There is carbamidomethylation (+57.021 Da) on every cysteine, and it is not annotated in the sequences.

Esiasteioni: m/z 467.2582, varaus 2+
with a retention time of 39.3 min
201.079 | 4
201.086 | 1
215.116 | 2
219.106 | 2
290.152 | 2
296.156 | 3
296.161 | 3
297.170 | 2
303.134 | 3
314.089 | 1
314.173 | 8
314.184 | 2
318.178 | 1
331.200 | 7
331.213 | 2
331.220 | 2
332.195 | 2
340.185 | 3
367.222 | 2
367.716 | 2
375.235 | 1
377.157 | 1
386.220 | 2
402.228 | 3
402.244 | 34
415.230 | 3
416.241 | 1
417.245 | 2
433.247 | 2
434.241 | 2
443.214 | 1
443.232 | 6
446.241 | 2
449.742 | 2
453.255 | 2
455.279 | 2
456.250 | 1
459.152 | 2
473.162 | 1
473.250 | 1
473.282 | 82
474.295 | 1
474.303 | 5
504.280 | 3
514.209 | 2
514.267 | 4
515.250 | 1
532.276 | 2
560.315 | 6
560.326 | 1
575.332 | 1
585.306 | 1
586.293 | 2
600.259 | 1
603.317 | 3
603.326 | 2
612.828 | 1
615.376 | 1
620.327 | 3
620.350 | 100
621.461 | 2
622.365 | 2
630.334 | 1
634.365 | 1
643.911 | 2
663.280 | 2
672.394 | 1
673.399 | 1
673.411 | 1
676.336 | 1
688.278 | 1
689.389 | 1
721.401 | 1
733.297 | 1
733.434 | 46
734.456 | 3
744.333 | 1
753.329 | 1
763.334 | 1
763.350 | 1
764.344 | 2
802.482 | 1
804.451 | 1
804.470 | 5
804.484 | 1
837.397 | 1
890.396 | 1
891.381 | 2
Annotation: 331.213 is y3+ | 402.244 is y4+ | 473.282 is y5+ | 620.350 is y6+ | 733.434 is y7+ | 367.222 is y7++ | 804.470 is y8+ | 201.086 is b2+ | 314.173 is b3+ | 532.276 is b5+ | 603.317 is b6+ | 215.116 is y2-NH3+ | 314.184 is y3-NH3+ | 456.250 is y5-NH3+ | 603.326 is y6-NH3+ | 296.161 is b3-H2O+ | 443.232 is b4-H2O+ | 514.267 is b5-H2O+ | 585.306 is b6-H2O+ | 504.280 is a5+ | 332.195 is internal-ALF
Candidate: EALFAAVGR
Conf.: very high
PTMs: none
Chemical formula: C42H68N12O12
Matched intensity: 71%
Cleavages seen: 6 of 8
Order not shown by the fragments: V7-R9

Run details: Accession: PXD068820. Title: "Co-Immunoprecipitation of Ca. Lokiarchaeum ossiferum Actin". Species: Candidatus Lokiarchaeum ossiferum. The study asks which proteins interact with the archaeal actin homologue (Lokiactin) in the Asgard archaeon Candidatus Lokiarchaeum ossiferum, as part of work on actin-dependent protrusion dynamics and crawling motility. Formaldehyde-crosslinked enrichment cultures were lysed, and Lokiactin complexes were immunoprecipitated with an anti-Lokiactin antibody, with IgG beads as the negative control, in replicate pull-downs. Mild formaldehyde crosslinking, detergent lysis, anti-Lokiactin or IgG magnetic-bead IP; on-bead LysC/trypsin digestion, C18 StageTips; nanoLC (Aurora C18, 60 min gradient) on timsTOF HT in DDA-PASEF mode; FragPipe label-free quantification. Sample details: material: formaldehyde-crosslinked cell lysate; treatment: anti-Lokiactin antibody pull-down; extract: immunoprecipitation, on-bead digest. Enzymatic digestion was performed using trypsin. Data acquired on timsTOF HT.